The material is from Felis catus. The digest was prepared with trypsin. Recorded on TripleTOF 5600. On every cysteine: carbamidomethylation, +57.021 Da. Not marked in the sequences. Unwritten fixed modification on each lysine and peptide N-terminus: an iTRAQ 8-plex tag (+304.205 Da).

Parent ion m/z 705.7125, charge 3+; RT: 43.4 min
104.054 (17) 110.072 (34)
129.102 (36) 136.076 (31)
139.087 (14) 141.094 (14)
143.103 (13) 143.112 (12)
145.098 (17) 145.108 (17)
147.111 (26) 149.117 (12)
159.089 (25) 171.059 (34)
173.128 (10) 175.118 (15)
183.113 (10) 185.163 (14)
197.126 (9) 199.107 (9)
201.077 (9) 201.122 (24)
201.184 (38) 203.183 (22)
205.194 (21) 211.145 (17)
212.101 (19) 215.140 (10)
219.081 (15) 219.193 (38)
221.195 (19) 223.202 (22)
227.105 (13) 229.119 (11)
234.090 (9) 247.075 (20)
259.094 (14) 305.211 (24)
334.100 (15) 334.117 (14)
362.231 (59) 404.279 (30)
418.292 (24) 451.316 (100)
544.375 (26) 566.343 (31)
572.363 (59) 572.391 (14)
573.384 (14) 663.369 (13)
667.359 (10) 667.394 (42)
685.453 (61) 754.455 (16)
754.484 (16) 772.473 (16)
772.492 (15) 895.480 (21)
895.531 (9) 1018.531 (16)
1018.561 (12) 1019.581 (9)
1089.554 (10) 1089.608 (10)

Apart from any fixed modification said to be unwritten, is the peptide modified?
The answer is no.

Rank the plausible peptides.
GPLLSMDAMDLTDK, 99%

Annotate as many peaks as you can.
immonium M (104.054), cleaved tag (305.211), b1 (362.231), y1 (451.316), a3 (544.375), y2 (566.343), b3 (572.363), y3 (667.394), b4 (685.453), b5-H2O (754.484), b5 (772.492), b7 (1018.561), b8 (1089.608)

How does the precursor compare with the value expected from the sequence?
-2.7 ppm, based on a calculated m/z of 705.7144.

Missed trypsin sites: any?
Count: 0.

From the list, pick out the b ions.
b1, b3, b4, b5, b7 and b8.